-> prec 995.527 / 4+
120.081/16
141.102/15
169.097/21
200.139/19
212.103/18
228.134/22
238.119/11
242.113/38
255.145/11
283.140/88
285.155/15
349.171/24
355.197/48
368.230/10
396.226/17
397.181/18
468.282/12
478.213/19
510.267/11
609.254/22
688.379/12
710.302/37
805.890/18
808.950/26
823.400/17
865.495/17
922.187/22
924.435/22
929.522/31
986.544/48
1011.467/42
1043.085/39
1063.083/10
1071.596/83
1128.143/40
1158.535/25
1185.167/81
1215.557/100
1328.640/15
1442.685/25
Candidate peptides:
* [Acetyl]-AQILPIRFQEHLQLQNLGINPANIGFSTLTMESDK - very high, 99%
Modified residues: acetylation on the N-terminus | Calculated monoisotopic mass: 3978.0673 Da | Matched intensity: 95% | Backbone bonds with an ion: 22 of 34 | Neutral mass: 3978.079 Da | Stretches of unproven order: A1-Q2, P5-H11, L12-Q13, P21-A22, T28-L29, S33-K35
Fragment ions: [(120.081, "immonium F"), (141.102, "internal-PA-CO"), (169.097, "internal-PA"), (200.139, "internal-NL-CO"), (212.103, "internal-NP"), (228.134, "internal-NL"), (242.113, "b2"), (283.140, "internal-NPA"), (285.155, "internal-NLG"), (349.171, "y3"), (355.197, "b3"), (396.226, "internal-INPA"), (397.181, "internal-NPAN"), (468.282, "b4"), (478.213, "y4"), (609.254, "y5"), (688.379, "b11++"), (710.302, "y6"), (805.890, "y15++"), (808.950, "b13++"), (865.495, "b14++"), (922.187, "b24+++"), (924.435, "y8"), (929.522, "b15++"), (986.544, "b16++"), (1011.467, "y9"), (1043.085, "b17++"), (1063.083, "b18-NH3++"), (1071.596, "b18++"), (1128.143, "b19++"), (1158.535, "y10"), (1185.167, "b20++"), (1215.557, "y11"), (1328.640, "y12"), (1442.685, "y13")]

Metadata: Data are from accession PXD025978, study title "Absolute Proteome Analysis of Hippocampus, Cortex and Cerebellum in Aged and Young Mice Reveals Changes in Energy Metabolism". The sample comes from Mus musculus. Sample conditions: strain: C57BL/10J; extract: SDS lysate, MED FASP LysC and trypsin digest. The proteins underwent trypsin digestion. Tandem mass spectra were obtained on Q Exactive HF by means of HCD fragmentation.